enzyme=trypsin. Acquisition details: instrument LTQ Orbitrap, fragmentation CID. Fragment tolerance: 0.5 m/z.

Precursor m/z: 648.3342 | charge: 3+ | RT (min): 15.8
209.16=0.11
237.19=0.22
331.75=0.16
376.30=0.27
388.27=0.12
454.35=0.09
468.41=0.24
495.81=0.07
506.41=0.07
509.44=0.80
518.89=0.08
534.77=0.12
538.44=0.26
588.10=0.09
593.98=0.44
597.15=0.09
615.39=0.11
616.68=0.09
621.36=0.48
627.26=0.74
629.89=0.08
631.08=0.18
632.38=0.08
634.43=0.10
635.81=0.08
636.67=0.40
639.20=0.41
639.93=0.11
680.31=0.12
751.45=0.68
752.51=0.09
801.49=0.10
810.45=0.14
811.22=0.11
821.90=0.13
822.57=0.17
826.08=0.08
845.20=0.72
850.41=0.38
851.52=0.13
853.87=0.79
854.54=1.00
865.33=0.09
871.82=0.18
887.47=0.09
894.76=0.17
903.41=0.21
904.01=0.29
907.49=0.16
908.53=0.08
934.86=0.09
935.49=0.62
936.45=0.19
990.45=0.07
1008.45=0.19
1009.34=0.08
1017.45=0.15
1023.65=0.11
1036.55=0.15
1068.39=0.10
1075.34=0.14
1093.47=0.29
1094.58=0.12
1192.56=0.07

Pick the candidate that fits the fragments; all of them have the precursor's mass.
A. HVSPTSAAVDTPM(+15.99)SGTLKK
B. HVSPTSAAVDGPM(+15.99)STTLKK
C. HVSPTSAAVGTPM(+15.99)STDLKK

Answer C: HVSPTSAAVGTPM(+15.99)STDLKK.

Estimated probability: 0.99
Explained peaks:
mz,ion
853.87,y17^2+
627.26,b13^2+
751.45,b8
935.49,y8
850.41,b9
1093.47,y10
376.30,b8^2+
538.44,y10-H2O^2+
468.41,y8^2+
237.19,b2
903.41,y18^2+
936.45,y8 13C
1008.45,b11
907.49,b10
1036.55,y9
810.45,y16^2+
851.52,b9 13C
388.27,y3
680.31,b7
1094.58,y10 13C
209.16,a2
752.51,b8 13C
597.15,y11^2+
454.35,b10^2+
908.53,b10 13C
632.38,y12^2+
826.08,b17-H2O^2+
518.89,y9^2+
1009.34,b11 13C
990.45,b11-H2O
1192.56,y11
495.81,b11-H2O^2+